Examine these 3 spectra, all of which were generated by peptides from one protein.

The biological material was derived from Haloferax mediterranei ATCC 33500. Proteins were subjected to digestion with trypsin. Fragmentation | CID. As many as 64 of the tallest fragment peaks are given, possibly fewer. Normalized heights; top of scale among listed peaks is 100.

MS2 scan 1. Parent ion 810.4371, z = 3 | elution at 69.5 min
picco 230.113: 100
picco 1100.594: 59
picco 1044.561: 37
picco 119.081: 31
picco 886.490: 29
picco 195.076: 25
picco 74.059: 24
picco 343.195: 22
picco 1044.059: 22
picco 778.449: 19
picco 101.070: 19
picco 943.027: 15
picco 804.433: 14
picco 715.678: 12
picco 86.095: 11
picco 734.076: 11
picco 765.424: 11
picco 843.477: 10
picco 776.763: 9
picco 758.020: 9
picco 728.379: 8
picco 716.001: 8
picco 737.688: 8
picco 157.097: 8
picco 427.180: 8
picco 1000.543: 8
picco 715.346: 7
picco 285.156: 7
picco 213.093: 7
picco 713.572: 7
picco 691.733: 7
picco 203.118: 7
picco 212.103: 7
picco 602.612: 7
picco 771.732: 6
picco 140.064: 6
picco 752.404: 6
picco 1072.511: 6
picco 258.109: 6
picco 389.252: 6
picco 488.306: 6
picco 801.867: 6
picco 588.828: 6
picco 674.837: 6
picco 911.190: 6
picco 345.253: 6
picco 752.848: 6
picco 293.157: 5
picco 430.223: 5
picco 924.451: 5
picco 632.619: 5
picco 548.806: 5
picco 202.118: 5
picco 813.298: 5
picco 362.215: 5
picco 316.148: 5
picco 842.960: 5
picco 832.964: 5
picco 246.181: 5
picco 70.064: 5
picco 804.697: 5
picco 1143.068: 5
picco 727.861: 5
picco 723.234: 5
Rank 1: TQLSDLSEPVRVEPLPHADVVK [almost certain, 99%]
Explained peaks: b2 at 230.113 | y20(2+) at 1100.594 | y19(2+) iso1 at 1044.561 | y16(2+) at 886.490 | y1(2+) at 74.059 | b3 at 343.195 | y19(2+) at 1044.059 | y14(2+) at 778.449 | Imm-Q at 101.070 | y17(2+) at 943.027 | parent-H2O(3+) at 804.433 | Imm-L/I at 86.095 | y7 at 765.424 | y18(2+) at 1000.543 | b2-H2O at 212.103 | y3 at 345.253 | b4 at 430.223 | a2 at 202.118 | internal LSD at 316.148 | y15(2+) at 842.960 | y2 at 246.181 | Imm-P at 70.064

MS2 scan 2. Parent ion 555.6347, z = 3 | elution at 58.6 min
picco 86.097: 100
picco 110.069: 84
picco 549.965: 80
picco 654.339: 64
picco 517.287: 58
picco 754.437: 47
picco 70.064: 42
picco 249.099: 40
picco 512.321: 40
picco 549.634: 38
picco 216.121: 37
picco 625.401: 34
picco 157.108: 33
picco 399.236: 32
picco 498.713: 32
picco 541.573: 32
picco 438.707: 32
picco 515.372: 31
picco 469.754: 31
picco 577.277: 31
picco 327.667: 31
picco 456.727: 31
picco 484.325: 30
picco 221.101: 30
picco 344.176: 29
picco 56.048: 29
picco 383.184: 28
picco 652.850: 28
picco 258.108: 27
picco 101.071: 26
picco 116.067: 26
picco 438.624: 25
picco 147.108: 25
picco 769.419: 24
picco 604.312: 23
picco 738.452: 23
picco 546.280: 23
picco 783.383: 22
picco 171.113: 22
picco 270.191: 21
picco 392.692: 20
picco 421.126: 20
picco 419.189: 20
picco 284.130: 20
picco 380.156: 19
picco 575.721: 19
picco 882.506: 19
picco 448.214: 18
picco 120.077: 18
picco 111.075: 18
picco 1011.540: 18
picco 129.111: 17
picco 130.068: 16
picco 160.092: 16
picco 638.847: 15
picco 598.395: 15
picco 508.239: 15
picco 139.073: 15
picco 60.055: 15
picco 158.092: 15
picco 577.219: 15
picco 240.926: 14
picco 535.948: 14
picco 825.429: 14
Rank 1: RLEILEQEHGVWR [almost certain, 99%]
Explained peaks: Imm-L/I at 86.097 | Imm-H at 110.069 | parent-NH3(3+) at 549.965 | y5 at 654.339 | y4 at 517.287 | b6 at 754.437 | b4 at 512.321 | parent-H2O(3+) at 549.634 | b5 at 625.401 | y1-H2O at 157.108 | b3 at 399.236 | a4 at 484.325 | y2-NH3 at 344.176 | b11(2+) at 652.850 | Imm-Q at 101.071 | y6 at 783.383 | b2 at 270.191 | b7 at 882.506 | Imm-H iso1 at 111.075 | b8 at 1011.540 | y1-NH3 at 158.092

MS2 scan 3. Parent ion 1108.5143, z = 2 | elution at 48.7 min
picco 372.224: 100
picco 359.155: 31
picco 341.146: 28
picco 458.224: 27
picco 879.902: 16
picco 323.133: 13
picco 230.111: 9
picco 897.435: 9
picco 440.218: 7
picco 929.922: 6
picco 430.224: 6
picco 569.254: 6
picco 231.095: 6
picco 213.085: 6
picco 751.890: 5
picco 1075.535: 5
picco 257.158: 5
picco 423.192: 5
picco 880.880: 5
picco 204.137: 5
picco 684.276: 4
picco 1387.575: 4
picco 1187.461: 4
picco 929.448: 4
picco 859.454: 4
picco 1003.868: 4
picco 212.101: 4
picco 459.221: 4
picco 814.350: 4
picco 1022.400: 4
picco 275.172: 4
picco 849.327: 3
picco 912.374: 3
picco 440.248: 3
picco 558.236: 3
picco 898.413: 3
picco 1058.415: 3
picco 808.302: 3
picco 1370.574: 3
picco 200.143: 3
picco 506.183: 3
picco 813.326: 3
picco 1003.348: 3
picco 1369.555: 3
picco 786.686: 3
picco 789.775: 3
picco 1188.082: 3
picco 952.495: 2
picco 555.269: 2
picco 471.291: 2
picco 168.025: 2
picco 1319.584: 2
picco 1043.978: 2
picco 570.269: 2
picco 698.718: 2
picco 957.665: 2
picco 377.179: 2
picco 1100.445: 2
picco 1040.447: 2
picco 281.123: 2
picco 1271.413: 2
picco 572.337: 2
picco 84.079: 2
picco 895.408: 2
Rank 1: (ac)-STQVPDQVEDESSAETVPAGK [almost certain, 99%]
Explained peaks: y4 at 372.224 | b3 at 359.155 | b3-H2O at 341.146 | b4 at 458.224 | y17(2+) at 879.902 | internal TQ at 230.111 | b8 at 897.435 | b4-H2O at 440.218 | internal PDQVE at 569.254 | b2 at 231.095 | b2-H2O at 213.085 | y11 at 1075.535 | y3-H2O at 257.158 | y2 at 204.137 | y18(2+) at 929.448 | y9 at 859.454 | internal TQ-H2O at 212.101 | y3 at 275.172 | b5 at 555.269 | y5 at 471.291 | y13 at 1319.584 | y20(2+) at 1043.978 | y6 at 572.337

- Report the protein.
  Succinate dehydrogenase (sdhB, I3R8D6).

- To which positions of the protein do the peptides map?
  STQVPDQVEDESSAETVPAGK (2-22), TQLSDLSEPVRVEPLPHADVVK (130-151), RLEILEQEHGVWR (245-257).

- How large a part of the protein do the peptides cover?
  56 of 293 amino acid residues (19%).